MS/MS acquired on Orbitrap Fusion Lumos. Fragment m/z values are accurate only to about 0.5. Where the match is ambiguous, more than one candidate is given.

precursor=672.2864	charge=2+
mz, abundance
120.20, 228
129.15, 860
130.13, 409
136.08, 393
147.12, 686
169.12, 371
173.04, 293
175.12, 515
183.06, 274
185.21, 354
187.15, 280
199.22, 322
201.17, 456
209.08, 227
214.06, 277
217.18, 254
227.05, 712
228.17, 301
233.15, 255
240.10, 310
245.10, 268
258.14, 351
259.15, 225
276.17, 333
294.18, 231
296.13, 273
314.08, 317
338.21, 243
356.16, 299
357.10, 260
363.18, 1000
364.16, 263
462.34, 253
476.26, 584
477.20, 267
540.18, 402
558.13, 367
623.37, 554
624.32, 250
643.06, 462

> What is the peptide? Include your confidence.
[Gln->pyro-Glu]-QDEDSYFLSEK, probability 99%

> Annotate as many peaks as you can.
120.20	immonium F
129.15	y1-H2O
136.08	immonium Y
147.12	y1
209.08	b2-H2O
227.05	b2
276.17	y2
338.21	b3-H2O
356.16	b3
363.18	y3
364.16	y3 isotope
476.26	y4
540.18	b5-H2O
558.13	b5
623.37	y5
624.32	y5 isotope

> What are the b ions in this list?
b2, b3 and b5.

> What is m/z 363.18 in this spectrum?
You are looking at y3 at m/z 363.18, which corresponds to the last 3 residues (SEK), charge 1+.

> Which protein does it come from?
Zinc transporter ZIP12 (Slc39a12, Q5FWH7), residues 151 to 161.